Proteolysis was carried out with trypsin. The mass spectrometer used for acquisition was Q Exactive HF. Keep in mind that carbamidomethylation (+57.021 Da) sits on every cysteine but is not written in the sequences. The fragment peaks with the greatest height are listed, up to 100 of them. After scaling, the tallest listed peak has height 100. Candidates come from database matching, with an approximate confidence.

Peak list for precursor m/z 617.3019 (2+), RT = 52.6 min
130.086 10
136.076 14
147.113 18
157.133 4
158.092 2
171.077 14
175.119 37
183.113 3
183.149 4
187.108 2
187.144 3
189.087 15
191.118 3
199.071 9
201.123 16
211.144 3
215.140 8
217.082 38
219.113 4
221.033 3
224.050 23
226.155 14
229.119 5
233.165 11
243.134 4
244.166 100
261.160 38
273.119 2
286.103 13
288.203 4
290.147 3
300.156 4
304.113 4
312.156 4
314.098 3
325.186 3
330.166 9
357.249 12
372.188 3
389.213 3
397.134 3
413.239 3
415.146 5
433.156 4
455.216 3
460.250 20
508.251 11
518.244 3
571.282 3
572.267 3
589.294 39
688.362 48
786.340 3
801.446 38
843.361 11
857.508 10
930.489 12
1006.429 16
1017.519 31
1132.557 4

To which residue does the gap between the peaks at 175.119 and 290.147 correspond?
That is a gap of 115.028, so it matches aspartate (D) (residue mass 115.027).

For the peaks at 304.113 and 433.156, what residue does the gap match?
The gap is 129.043, which matches glutamate (E), residue mass 129.043.

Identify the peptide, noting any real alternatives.
TDSELVEAVDR [near certain]

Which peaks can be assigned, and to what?
- y1 +R, 175.119
- y2 +D, 290.147
- y3 +V, 389.213
- y4 +A, 460.250
- y5 +E, 589.294
- y6 +V, 688.362
- y7 +L, 801.446
- y8 +E, 930.489
- y9 +S, 1017.519
- y10 +D, 1132.557
- b2 +TD, 217.082
- b3 +S, 304.113
- b4 +E, 433.156
- y1-NH3, 158.092
- y2-NH3, 273.119
- y3-NH3, 372.188
- y5-H2O, 571.282
- y5-NH3, 572.267
- b2-H2O, 199.071
- b3-H2O, 286.103
- b4-H2O, 415.146
- a2, 189.087
- internal EL-CO, 215.140
- internal EL, 243.134
- internal VEA, 300.156
- internal SEL-H2O, 312.156
- internal SEL, 330.166
- internal LVEA, 413.239
Apparently also in the isolation window: VEYGYDEGFR/2 at m/z 617.77, with b2 229.119, y4 508.251, y6 786.340, y7 843.361, y8 1006.429